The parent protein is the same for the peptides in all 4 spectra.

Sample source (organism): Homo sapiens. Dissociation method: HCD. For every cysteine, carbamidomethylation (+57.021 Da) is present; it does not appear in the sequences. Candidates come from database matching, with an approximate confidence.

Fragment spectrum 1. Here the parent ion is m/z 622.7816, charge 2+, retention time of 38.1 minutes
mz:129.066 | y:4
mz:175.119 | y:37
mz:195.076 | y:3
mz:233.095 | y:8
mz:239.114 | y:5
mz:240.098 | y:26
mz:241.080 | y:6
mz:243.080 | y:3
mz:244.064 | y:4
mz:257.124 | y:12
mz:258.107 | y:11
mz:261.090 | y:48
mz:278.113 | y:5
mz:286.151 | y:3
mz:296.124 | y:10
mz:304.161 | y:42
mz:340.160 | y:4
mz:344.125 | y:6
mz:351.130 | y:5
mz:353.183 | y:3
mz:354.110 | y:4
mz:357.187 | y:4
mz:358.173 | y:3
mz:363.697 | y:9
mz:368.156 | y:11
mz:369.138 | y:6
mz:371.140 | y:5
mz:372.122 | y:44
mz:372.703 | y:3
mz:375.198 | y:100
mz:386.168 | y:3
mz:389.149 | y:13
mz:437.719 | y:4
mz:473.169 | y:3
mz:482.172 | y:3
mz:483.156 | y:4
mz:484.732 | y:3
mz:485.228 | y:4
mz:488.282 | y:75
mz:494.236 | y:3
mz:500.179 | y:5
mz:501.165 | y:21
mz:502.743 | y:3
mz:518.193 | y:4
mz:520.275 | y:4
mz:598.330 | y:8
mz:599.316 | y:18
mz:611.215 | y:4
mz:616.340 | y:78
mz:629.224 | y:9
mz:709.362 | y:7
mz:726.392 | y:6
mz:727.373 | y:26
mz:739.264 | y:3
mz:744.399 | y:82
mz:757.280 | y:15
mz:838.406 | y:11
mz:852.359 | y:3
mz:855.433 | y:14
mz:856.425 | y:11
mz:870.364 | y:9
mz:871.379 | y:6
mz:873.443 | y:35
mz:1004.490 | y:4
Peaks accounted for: 175.119 y1 +R | 304.161 y2 +E | 375.198 y3 +A | 488.282 y4 +L | 616.340 y5 +Q | 744.399 y6 +Q | 372.703 y6^2 | 873.443 y7 +E | 1004.490 y8 +M | 502.743 y8^2 | 241.080 b2 +(-17.03)-QE | 372.122 b3 +M | 501.165 b4 +E | 629.224 b5 +Q | 757.280 b6 +Q | 870.364 b7 +L | 286.151 y2-H2O | 357.187 y3-H2O | 358.173 y3-NH3 | 598.330 y5-H2O | 599.316 y5-NH3 | 726.392 y6-H2O | 727.373 y6-NH3 | 363.697 y6-H2O^2 | 855.433 y7-H2O | 494.236 y8-NH3^2 | 354.110 b3-H2O | 483.156 b4-H2O | 611.215 b5-H2O | 739.264 b6-H2O | 852.359 b7-H2O | 344.125 a3 | 473.169 a4 | 233.095 internal EM-CO | 240.098 internal EQ-H2O | 243.080 internal EM-H2O | 257.124 internal QQ | 258.107 internal EQ | 261.090 internal EM | 368.156 internal EQQ-H2O | 371.140 internal MEQ-H2O | 386.168 internal EQQ | 389.149 internal MEQ | 518.193 internal EMEQ
Suggested sequence: (-17.03)-QEMEQQLAER (very strong, 99%)

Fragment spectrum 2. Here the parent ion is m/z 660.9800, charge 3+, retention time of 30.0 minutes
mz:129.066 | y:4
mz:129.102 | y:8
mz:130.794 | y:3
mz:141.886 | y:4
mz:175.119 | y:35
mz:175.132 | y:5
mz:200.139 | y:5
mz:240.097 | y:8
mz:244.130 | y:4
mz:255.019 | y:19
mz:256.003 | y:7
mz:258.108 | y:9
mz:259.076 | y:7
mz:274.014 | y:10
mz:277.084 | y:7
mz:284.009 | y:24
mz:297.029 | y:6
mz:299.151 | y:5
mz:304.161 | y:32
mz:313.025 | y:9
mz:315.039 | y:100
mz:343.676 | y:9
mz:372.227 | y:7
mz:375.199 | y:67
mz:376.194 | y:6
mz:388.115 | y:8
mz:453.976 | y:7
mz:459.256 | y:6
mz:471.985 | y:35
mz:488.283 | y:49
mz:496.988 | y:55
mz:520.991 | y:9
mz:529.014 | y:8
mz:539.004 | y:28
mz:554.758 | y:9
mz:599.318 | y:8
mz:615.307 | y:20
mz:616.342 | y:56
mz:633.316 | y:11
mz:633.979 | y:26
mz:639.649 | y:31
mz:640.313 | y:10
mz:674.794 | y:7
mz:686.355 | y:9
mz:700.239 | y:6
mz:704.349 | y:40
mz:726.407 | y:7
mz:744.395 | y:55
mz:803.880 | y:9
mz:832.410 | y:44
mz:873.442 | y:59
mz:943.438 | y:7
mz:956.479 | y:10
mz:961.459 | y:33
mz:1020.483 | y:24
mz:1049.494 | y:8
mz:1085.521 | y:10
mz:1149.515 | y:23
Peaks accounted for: 175.119 y1 +R | 304.161 y2 +E | 375.199 y3 +A | 488.283 y4 +L | 616.342 y5 +Q | 744.395 y6 +Q | 873.442 y7 +E | 1020.483 y8 +M(+15.99) | 1149.515 y9 +E | 200.139 b2 +KA | 372.227 b4 +TA | 459.256 b5 +S | 633.316 b7 +SS | 704.349 b8 +A | 832.410 b9 +Q | 961.459 b10 +E | 554.758 b11^2 +M(+15.99) | 803.880 b15^2 | 599.318 y5-NH3 | 956.479 y8-CH4SO | 1085.521 y9-CH4SO | 615.307 b7-H2O | 686.355 b8-H2O | 343.676 b8-H2O^2 | 943.438 b10-H2O | 674.794 b13-NH3^2 | 639.649 p-CH4SO^3 | 240.097 internal QE-H2O | 244.130 internal ATA | 258.108 internal QE | 259.076 internal EM(+15.99)-H2O | 277.084 internal EM(+15.99)
Suggested sequence: KATASSSAQEM(+15.99)EQQLAER (very strong, 99%)

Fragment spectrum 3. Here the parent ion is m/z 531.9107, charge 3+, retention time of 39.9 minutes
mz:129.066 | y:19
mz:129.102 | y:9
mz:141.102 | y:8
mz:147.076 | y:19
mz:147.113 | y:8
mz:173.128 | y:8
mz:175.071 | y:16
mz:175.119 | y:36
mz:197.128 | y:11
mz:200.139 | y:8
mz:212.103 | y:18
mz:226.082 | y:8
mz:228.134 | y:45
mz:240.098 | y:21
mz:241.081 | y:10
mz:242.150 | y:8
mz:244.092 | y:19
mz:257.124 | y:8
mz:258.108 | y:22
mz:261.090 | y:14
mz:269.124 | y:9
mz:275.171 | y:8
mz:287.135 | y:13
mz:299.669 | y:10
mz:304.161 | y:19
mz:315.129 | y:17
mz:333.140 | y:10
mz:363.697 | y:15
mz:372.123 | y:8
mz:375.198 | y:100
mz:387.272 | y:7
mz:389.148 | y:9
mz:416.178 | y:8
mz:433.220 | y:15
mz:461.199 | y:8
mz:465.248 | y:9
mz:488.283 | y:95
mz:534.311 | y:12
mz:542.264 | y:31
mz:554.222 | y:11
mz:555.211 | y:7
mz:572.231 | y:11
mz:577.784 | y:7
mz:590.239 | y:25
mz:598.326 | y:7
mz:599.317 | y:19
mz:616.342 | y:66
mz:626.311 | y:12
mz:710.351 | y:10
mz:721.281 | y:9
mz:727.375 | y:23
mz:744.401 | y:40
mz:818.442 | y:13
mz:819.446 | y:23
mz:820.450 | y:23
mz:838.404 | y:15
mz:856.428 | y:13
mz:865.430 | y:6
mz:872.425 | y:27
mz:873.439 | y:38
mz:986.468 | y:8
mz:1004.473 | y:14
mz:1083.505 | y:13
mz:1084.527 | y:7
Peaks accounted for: 175.119 y1 +R | 304.161 y2 +E | 375.198 y3 +A | 488.283 y4 +L | 616.342 y5 +Q | 744.401 y6 +Q | 873.439 y7 +E | 1004.473 y8 +M | 175.071 b2 +SS | 333.140 b4 +SA | 461.199 b5 +Q | 590.239 b6 +E | 721.281 b7 +M | 287.135 y2-NH3 | 598.326 y5-H2O | 599.317 y5-NH3 | 299.669 y5-H2O^2 | 727.375 y6-NH3 | 363.697 y6-H2O^2 | 986.468 y8-H2O | 244.092 b3-H2O | 315.129 b4-H2O | 572.231 b6-H2O | 147.076 a2 | 240.098 internal QE-H2O | 242.150 internal QL | 257.124 internal QQ | 258.108 internal QE | 261.090 internal EM | 389.148 internal QEM | 416.178 internal SAQE
Suggested sequence: SSSAQEMEQQLAER (very strong, 99%)

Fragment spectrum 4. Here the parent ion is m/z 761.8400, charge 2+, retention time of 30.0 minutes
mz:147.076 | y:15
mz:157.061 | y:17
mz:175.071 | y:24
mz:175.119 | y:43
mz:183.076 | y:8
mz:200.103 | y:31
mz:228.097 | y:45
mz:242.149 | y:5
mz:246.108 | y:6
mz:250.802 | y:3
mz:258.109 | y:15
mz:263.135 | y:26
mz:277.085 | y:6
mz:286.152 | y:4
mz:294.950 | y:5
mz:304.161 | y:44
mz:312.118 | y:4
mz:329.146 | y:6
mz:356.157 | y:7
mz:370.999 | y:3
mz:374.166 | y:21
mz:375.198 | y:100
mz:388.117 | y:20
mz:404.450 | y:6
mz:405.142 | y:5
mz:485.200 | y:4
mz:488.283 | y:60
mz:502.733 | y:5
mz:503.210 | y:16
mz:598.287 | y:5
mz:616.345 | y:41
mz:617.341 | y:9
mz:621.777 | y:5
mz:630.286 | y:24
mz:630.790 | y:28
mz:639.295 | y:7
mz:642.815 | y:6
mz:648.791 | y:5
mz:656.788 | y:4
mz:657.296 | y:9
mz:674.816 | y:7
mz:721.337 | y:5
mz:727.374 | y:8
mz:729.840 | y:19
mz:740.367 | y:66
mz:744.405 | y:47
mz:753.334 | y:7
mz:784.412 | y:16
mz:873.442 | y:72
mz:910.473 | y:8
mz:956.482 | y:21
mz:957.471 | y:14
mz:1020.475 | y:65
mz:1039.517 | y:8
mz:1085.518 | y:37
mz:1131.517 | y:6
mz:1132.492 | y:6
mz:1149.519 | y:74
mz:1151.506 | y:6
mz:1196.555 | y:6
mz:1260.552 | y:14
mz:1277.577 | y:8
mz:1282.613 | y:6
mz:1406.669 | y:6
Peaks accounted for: 175.119 y1 +R | 304.161 y2 +E | 375.198 y3 +A | 488.283 y4 +L | 616.345 y5 +Q | 744.405 y6 +Q | 873.442 y7 +E | 1020.475 y8 +M(+15.99) | 1149.519 y9 +E | 1277.577 y10 +Q | 639.295 y10^2 | 674.816 y11^2 +A | 175.071 b2 +SS | 246.108 b3 +A | 374.166 b4 +Q | 503.210 b5 +E | 286.152 y2-H2O | 727.374 y6-NH3 | 956.482 y8-CH4SO | 1085.518 y9-CH4SO | 1131.517 y9-H2O | 1132.492 y9-NH3 | 1260.552 y10-NH3 | 630.286 y10-H2O^2 | 642.815 y11-CH4SO^2 | 157.061 b2-H2O | 228.097 b3-H2O | 356.157 b4-H2O | 485.200 b5-H2O | 147.076 a2 | 729.840 p-CH4SO^2 | 753.334 p-NH3^2 | 200.103 internal AQ | 242.149 internal QL | 258.109 internal QE | 277.085 internal EM(+15.99) | 329.146 internal AQE | 405.142 internal QEM(+15.99) | 630.790 y10-H2O^2+i
Suggested sequence: SSAQEM(+15.99)EQQLAER (very strong, 99%)

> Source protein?
COP9 signalosome complex subunit 7b (COPS7B, Q9H9Q2).

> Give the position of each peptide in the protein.
KATASSSAQEMEQQLAER (221-238), SSSAQEMEQQLAER (225-238), SSAQEMEQQLAER (226-238), QEMEQQLAER (229-238).

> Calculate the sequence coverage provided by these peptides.
7% coverage, from 18 of 264 residues.